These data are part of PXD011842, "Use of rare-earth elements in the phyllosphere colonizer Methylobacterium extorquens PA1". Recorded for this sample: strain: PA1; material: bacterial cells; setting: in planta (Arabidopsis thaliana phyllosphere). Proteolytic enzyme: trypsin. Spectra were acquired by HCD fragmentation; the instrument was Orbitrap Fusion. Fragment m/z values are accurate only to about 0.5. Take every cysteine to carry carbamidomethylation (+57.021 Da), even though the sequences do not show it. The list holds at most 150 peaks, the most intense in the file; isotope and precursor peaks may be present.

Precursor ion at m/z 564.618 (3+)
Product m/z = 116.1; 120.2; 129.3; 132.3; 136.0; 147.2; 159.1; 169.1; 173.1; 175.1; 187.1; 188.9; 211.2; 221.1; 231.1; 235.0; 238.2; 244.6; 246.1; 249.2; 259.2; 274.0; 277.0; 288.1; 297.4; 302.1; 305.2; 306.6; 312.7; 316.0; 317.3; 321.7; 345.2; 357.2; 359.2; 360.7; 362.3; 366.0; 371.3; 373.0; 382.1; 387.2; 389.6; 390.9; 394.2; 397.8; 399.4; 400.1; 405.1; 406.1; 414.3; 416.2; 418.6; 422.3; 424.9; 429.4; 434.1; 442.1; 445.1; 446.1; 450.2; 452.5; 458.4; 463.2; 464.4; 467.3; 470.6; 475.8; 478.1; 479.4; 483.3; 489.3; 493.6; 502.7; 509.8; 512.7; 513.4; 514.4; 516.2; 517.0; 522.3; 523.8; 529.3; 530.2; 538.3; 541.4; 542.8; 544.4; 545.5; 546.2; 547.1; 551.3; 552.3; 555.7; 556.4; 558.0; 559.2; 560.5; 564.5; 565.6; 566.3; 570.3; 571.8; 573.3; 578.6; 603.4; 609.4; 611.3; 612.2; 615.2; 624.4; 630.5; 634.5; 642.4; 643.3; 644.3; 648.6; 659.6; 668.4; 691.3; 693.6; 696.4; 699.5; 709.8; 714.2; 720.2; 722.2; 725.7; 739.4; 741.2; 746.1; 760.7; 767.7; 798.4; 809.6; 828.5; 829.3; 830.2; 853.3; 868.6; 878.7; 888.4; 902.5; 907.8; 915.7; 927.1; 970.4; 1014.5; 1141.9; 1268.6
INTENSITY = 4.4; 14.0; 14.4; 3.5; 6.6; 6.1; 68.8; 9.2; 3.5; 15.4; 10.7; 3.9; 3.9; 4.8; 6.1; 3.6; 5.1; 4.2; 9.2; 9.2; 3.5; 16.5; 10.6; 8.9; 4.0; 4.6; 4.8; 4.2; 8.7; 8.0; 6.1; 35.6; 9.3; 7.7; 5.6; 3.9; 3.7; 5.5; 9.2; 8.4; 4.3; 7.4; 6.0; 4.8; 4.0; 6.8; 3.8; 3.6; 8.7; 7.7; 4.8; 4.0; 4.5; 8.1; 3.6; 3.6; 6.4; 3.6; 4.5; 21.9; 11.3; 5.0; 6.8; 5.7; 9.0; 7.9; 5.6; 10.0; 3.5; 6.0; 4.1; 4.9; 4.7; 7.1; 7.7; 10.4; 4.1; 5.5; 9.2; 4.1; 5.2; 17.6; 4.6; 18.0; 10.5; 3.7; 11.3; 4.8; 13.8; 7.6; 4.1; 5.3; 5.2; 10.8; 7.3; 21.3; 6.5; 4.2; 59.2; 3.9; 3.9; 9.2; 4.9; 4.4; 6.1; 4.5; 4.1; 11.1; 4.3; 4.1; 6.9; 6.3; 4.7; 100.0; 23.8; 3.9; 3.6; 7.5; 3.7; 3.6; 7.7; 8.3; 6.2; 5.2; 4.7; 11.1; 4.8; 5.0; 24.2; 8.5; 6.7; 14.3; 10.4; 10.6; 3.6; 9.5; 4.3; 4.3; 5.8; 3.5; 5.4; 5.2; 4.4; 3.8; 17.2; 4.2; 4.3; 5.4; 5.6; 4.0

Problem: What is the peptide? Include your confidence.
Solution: EFGAATTVSWPVGQGGK
Match probability: 99%
Other candidates: none

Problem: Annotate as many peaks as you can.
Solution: 642.4 is y7, 159.1 is imm(W), 321.7 is y7^2, 643.3 is y7 iso1, 446.1 is y5, 915.7 is y9, 120.2 is imm(F), 545.5 is y6, 187.1 is y2-NH3, 277.0 is b2, 828.5 is y8, 371.3 is y4-H2O, 249.2 is a2, 405.1 is b4, 147.2 is y1, 1014.5 is y10, 829.3 is y8 iso1

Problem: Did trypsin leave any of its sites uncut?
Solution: Zero.

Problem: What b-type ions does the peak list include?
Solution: b2 and b4.

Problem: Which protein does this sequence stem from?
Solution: Phosphate-binding protein PstS (pstS, A0A2N9AIF1), residues 183 to 199; number of other genes with the same peptide: 1.

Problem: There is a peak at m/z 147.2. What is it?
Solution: The ion y1 accounts for m/z 147.2: the last residue (K), charge 1+.